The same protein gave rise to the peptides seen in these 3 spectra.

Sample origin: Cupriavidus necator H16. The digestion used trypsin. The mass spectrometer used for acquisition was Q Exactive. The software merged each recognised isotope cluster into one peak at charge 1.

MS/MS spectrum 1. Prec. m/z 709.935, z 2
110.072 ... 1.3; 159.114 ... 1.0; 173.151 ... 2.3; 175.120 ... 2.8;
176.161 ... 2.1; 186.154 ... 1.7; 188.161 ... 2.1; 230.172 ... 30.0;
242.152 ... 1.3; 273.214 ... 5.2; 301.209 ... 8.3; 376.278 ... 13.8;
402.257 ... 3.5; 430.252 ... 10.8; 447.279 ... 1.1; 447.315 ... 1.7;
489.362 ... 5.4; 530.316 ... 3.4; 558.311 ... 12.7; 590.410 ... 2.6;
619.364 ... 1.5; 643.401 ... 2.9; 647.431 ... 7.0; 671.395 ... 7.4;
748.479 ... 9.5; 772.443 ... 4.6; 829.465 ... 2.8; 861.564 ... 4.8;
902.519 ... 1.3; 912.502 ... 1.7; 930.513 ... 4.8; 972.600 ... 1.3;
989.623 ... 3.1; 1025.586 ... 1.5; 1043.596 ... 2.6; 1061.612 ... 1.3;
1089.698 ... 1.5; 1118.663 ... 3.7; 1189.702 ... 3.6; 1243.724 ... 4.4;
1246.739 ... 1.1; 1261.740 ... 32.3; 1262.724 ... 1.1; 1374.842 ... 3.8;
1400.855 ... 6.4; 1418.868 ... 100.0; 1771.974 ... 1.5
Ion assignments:
y1 +K[TMT6plex] 376.278
y2 +L 489.362
y3 +T 590.410
y4 +G 647.431
y5 +T 748.479
y6 +L 861.564
y7 +Q 989.623
y8 +E 1118.663
b1 +[TMT6plex]-A 301.209
b2 +E 430.252
b3 +Q 558.311
b4 +L 671.395
b5 +T 772.443
b6 +G 829.465
b7 +T 930.513
b8 +L 1043.596
y7-NH3 972.600
b7-H2O 912.502
b8-H2O 1025.586
a1 273.214
a2 402.257
a3 530.316
a4 643.401
a7 902.519
prec 1418.868
intact tag 230.172
Candidates, best first:
1. [TMT6plex]-AEQLTGTLK[TMT6plex], very high, 99%

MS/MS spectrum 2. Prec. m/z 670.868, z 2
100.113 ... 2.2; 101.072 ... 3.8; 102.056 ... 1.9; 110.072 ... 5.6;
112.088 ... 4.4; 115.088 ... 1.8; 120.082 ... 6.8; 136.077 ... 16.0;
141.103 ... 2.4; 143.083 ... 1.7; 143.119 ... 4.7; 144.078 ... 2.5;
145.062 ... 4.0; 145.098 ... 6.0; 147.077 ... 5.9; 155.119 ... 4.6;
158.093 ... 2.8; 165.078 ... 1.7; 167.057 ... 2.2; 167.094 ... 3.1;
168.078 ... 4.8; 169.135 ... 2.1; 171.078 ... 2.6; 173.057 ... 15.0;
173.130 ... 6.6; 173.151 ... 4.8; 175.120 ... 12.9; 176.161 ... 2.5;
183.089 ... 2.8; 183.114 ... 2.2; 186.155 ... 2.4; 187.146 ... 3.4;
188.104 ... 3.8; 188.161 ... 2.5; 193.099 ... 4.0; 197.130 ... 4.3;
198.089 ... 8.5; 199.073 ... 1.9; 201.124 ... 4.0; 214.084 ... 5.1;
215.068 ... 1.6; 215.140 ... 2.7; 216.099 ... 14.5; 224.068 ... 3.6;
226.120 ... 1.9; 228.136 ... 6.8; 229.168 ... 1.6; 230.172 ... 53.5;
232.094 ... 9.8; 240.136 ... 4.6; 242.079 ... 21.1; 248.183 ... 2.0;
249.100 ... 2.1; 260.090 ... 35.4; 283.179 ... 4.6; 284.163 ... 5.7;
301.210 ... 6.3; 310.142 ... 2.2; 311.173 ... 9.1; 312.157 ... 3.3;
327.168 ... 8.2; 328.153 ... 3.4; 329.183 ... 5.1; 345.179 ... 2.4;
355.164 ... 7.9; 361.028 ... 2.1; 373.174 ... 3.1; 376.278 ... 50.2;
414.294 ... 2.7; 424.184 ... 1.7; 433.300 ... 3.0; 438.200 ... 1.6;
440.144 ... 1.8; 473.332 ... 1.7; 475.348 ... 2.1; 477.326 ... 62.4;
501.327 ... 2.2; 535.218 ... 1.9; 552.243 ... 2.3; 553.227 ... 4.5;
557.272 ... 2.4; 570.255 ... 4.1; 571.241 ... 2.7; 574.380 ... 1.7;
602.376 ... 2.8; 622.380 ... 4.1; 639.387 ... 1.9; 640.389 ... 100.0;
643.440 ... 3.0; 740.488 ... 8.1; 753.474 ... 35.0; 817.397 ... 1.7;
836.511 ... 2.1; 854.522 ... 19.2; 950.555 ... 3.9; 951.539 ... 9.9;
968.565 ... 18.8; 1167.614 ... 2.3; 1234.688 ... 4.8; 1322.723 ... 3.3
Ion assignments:
y1 +K[TMT6plex] 376.278
y2 +T 477.326
y3 +Y 640.389
y4 +L 753.474
y5 +T 854.522
y6 +N 968.565
b2 +DG 173.057
b3 +S 260.090
b4 +I 373.174
y3-H2O 622.380
y5-H2O 836.511
y6-H2O 950.555
y6-NH3 951.539
b3-H2O 242.079
b4-H2O 355.164
b6-H2O 570.255
b6-NH3 571.241
a2 145.062
a3 232.094
a4 345.179
internal-SI-CO 173.130
internal-SI-H2O 183.114
internal-TL-CO 187.146
internal-NT-CO 188.104
internal-TL-H2O 197.130
internal-NT-H2O 198.089
internal-SI 201.124
internal-TL 215.140
internal-NT 216.099
internal-IN 228.136
internal-INT-H2O 311.173
internal-INT 329.183
immonium Y 136.077
intact tag 230.172
Candidates, best first:
1. DGSINTLYTK[TMT6plex], very high, 99%

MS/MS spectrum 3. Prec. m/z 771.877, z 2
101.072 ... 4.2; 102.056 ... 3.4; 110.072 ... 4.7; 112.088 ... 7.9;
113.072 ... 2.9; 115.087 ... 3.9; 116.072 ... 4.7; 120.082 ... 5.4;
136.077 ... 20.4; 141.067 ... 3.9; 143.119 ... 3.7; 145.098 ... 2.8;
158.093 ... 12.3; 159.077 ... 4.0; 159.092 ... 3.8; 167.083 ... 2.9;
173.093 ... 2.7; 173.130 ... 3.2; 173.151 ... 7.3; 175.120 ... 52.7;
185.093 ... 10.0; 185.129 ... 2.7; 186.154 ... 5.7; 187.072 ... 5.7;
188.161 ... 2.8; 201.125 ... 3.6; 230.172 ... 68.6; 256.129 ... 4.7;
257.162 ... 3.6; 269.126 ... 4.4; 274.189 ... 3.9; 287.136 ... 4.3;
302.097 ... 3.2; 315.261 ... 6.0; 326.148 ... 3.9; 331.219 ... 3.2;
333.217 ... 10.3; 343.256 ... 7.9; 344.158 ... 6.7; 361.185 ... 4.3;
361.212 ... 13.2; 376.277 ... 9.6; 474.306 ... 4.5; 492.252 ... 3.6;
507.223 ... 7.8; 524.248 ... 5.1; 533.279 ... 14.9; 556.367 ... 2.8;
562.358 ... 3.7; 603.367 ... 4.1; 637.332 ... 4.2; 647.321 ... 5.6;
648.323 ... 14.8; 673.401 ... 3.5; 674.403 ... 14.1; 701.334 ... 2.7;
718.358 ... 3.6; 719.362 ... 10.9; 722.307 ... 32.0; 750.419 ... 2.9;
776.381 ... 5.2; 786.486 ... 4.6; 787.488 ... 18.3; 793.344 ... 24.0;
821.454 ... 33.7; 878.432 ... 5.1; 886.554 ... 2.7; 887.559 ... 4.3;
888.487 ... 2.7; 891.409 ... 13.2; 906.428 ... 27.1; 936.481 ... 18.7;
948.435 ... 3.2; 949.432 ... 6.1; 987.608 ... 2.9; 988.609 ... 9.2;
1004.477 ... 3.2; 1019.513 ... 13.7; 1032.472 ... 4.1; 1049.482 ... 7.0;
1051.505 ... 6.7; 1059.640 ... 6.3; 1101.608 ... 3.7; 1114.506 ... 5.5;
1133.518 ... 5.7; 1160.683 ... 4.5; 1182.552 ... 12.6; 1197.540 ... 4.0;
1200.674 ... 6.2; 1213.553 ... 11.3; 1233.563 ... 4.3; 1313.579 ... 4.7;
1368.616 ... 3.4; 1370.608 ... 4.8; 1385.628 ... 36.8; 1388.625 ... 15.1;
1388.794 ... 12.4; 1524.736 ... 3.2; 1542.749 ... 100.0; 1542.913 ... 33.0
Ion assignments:
y1 +R 175.120
y3 +GE 361.185
y4 +Y 524.248
y5 +L 637.332
y6 +L 750.419
y7 +A 821.454
y8 +D 936.481
y9 +D 1051.505
b1 +[TMT6plex]-M 361.212
b2 +M 492.252
b4 +DD 722.307
b5 +A 793.344
b6 +L 906.428
b7 +L 1019.513
y1-NH3 158.093
y2-NH3 287.136
y3-NH3 344.158
y4-NH3 507.223
a1 333.217
a6 878.432
prec 1542.749
internal-DDA 302.097
immonium E 102.056
immonium R-NH3 112.088
immonium Y 136.077
intact tag 230.172
Candidates, best first:
1. [TMT6plex]-MMDDALLYGER, very high, 99%

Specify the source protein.
ABC-type transporter, periplasmic component: PAAT family (H16_A0472, Q0KEE9).

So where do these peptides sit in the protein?
AEQLTGTLK (23-31), MMDDALLYGER (200-210), DGSINTLYTK (256-265).

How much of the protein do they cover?
30 of 299 residues covered (10%).